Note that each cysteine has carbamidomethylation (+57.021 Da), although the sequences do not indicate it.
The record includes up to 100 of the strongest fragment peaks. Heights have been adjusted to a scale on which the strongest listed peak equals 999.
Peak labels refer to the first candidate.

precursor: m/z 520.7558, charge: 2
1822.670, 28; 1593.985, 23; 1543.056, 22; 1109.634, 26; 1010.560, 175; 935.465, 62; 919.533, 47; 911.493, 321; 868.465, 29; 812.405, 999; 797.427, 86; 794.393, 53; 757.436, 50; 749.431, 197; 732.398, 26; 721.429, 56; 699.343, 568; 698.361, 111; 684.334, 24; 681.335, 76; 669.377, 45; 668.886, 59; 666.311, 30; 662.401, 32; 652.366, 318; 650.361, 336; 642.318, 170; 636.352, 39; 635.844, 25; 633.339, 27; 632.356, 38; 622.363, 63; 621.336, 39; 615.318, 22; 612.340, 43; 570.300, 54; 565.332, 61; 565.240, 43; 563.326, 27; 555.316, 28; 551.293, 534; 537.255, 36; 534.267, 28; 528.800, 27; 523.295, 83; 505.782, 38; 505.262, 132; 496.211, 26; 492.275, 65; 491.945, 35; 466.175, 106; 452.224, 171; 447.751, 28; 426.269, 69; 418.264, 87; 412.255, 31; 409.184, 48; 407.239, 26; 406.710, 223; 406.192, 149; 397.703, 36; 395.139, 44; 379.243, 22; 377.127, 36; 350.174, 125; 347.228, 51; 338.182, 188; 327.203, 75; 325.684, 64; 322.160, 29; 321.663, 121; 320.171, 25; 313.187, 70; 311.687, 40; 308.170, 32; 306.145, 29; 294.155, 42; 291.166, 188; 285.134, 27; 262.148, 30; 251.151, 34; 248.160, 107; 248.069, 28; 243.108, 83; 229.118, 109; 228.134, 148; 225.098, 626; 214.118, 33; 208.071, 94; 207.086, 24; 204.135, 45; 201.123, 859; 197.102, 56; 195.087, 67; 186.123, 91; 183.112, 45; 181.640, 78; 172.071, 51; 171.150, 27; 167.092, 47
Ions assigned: 248.160 y2 | 347.228 y3 | 418.264 y4 | 565.332 y5 | 652.366 y6 | 812.405 y7 | 229.118 b2 | 794.393 y7-18 | 201.123 a2 | 306.145 internal SFA | 377.127 internal CSF-18 | 395.139 internal CSF | 466.175 internal CSFA
Rank 1: DICSFAVTK
Conf.: confident
PTMs: only the fixed ones; Formula: C45H73N11O15S; Monoisotopic mass: 1039.5008 Da; Precursor mass error: -3.6 ppm; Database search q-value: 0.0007
Probably mixed in: NGAVQTFFR, charge 2, m/z 520.27; its peaks: 172.071 b2 | 243.108 b3 | 570.300 y4 | 698.361 y5 | 797.427 y6 | 868.465 y7

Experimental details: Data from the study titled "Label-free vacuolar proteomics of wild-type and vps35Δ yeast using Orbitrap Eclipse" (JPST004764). Origin (species): Saccharomyces cerevisiae. Experimental condition: strain: BY4741; material: isolated vacuoles; genotype: vps35 deletion; time: stationary phase. Proteolysis was carried out with trypsin. The instrument was Orbitrap Eclipse, and the fragmentation method was HCD.